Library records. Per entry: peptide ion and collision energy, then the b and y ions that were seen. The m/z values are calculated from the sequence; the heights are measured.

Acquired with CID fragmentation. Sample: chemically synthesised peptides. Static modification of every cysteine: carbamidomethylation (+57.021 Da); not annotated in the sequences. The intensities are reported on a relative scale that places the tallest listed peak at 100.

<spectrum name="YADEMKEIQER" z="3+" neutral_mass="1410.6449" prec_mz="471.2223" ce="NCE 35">
<MZ>175.119 216.614 235.108 273.156 304.162 337.677 350.135 369.660 401.725 432.220 434.181 479.177 490.723 531.766 545.304 554.753 589.280 610.218 619.274 624.798 674.347 738.313 802.442 867.355 933.482 980.439 1108.498</MZ>
<intensity>1 1 9 1 1 1 2 1 2 5 1 1 1 5 2 1 100 1 1 35 4 1 1 1 1 1 1</intensity>
<assignment>"y1+" "y3++" "b2+" "y4++" "y2+" "y5++" "b3+" "b6++" "y6++" "y3+" "b7++" "b4+" "b8++" "y8++" "y4+" "b9++" "y9++" "b5+" "b10++" "y10++" "y5+" "b6+" "y6+" "b7+" "y7+" "b8+" "b9+"</assignment>
</spectrum>

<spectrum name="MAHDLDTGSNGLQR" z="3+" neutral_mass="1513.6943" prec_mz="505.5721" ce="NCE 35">
<MZ>175.119 203.085 208.634 228.089 237.145 294.167 303.178 337.683 340.144 342.145 366.193 392.668 416.262 416.717 421.179 455.171 464.695 473.283 474.231 521.717 550.227 568.255 587.326 588.286 606.769 656.816 670.799 674.358 683.282 692.334 731.379 784.329 832.427 841.351 928.383 1042.426 1099.447</MZ>
<intensity>13 2 3 1 1 18 41 25 1 11 13 24 56 56 41 5 40 100 17 42 33 5 43 14 23 8 26 24 38 5 12 18 1 19 12 1 1</intensity>
<assignment>"y1+" "b2+" "y3++" "b4++" "y4++" "y5++" "y2+" "y6++" "b3+" "b6++" "y7++" "b7++" "y3+" "y8++" "b8++" "b4+" "b9++" "y4+" "y9++" "b10++" "b11++" "b5+" "y5+" "y11++" "b12++" "y12++" "b13++" "y6+" "b6+" "y13++" "y7+" "b7+" "y8+" "b8+" "b9+" "b10+" "b11+"</assignment>
</spectrum>

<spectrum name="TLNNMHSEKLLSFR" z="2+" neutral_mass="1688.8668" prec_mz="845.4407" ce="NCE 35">
<MZ>322.187 329.182 409.219 443.225 464.203 490.282 522.303 528.251 558.812 574.265 624.332 635.388 641.335 681.353 711.324 738.375 758.385 763.482 794.917 798.356 892.525 927.399 979.557 1055.494 1116.616 1168.578 1247.656 1281.662 1361.699 1368.694 1475.742 1515.762</MZ>
<intensity>6 2 34 7 4 1 31 1 11 13 10 33 2 15 21 100 2 37 16 13 26 19 83 12 91 7 20 24 8 4 6 6</intensity>
<assignment>"y2+" "b3+" "y3+" "b4+" "b8++" "y8++" "y4+" "b9++" "y9++" "b5+" "y10++" "y5+" "b11++" "y11++" "b6+" "y12++" "b13++" "y6+" "y13++" "b7+" "y7+" "b8+" "y8+" "b9+" "y9+" "b10+" "y10+" "b11+" "y11+" "b12+" "y12+" "b13+"</assignment>
</spectrum>

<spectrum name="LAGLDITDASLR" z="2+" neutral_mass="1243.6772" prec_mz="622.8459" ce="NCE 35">
<MZ>175.119 185.128 242.150 288.203 331.677 355.234 375.235 388.219 445.733 446.272 470.261 502.275 530.785 561.299 566.304 583.345 662.347 684.393 775.431 799.420 870.457 890.458 957.489 1003.542 1060.563 1070.573 1131.600</MZ>
<intensity>1 4 15 3 1 11 10 1 1 17 25 1 10 26 14 26 94 5 43 6 4 100 2 7 41 2 3</intensity>
<assignment>"y1+" "b2+" "b3+" "y2+" "y6++" "b4+" "y3+" "y7++" "y8++" "y4+" "b5+" "y9++" "y10++" "y5+" "y11++" "b6+" "y6+" "b7+" "y7+" "b8+" "b9+" "y8+" "b10+" "y9+" "y10+" "b11+" "y11+"</assignment>
</spectrum>

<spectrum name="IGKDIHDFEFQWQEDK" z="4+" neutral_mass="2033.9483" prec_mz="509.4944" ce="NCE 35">
<MZ>147.113 171.113 196.095 222.131 260.124 260.473 262.140 264.163 299.208 309.496 332.692 352.510 353.164 390.206 391.182 401.533 414.235 417.193 444.219 463.740 490.727 503.553 519.241 527.319 528.261 541.248 555.249 579.590 591.946 601.796 622.288 628.783 630.288 641.295 664.378 665.825 686.296 705.320 758.865 779.405 811.368 822.894 833.379 868.881 887.415 926.473 932.929 980.447 1202.584 1371.585</MZ>
<intensity>1 1 1 1 3 3 3 1 1 1 1 1 19 1 17 5 6 7 83 2 6 6 27 1 31 3 1 1 7 52 1 1 7 1 2 100 2 60 5 1 1 2 2 1 1 1 1 1 1 1</intensity>
<assignment>"y1+" "b2+" "y3++" "b6+++" "y4++" "b7+++" "y2+" "b5++" "b3+" "b8+++" "b6++" "b9+++" "y5++" "b7++" "y3+" "b10+++" "b4+" "y6++" "b11+++" "b8++" "y7++" "y11+++" "y4+" "b5+" "b9++" "y12+++" "y8++" "y13+++" "b14+++" "b10++" "y14+++" "y9++" "b15+++" "y15+++" "b6+" "b11++" "y10++" "y5+" "b12++" "b7+" "y12++" "b13++" "y6+" "y13++" "b14++" "b8+" "y14++" "y7+" "b10+" "y10+"</assignment>
</spectrum>

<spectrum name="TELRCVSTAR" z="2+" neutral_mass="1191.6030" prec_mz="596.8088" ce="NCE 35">
<MZ>175.119 231.098 246.156 267.156 344.182 347.171 347.204 380.195 425.222 434.236 474.234 481.764 500.283 533.304 546.285 660.313 693.335 759.382 846.414 849.436 947.461 962.520 1018.499 1091.563</MZ>
<intensity>2 2 1 1 1 1 1 1 1 4 2 100 3 3 6 1 8 3 2 1 2 1 6 1</intensity>
<assignment>"y1+" "b2+" "y2+" "y5++" "b3+" "y6++" "y3+" "b6++" "y7++" "y4+" "b8++" "y8++" "b4+" "y5+" "y9++" "b5+" "y6+" "b6+" "b7+" "y7+" "b8+" "y8+" "b9+" "y9+"</assignment>
</spectrum>

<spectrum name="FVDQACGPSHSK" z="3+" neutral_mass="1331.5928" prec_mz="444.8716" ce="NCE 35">
<MZ>147.113 186.106 229.622 234.145 247.144 278.148 362.171 371.204 458.236 490.230 543.735 550.235 555.289 561.267 593.269 593.751 612.310 721.297 772.341 778.319 843.378 875.372 962.404 971.436 1086.463</MZ>
<intensity>1 1 1 4 44 4 6 2 2 6 100 2 11 5 41 34 18 1 8 1 8 1 1 1 1</intensity>
<assignment>"y1+" "y3++" "y4++" "y2+" "b2+" "y5++" "b3+" "y3+" "y4+" "b4+" "y10++" "b10++" "y5+" "b5+" "y11++" "b11++" "y6+" "b6+" "y7+" "b7+" "y8+" "b8+" "b9+" "y9+" "y10+"</assignment>
</spectrum>

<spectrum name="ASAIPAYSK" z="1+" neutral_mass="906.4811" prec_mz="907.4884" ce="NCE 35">
<MZ>343.198 397.208 440.250 468.245 511.287 565.298 674.351 678.382 749.419 761.383 836.451</MZ>
<intensity>1 7 1 2 1 100 6 5 5 3 1</intensity>
<assignment>"b4+" "y3+" "b5+" "y4+" "b6+" "y5+" "b7+" "y6+" "y7+" "b8+" "y8+"</assignment>
</spectrum>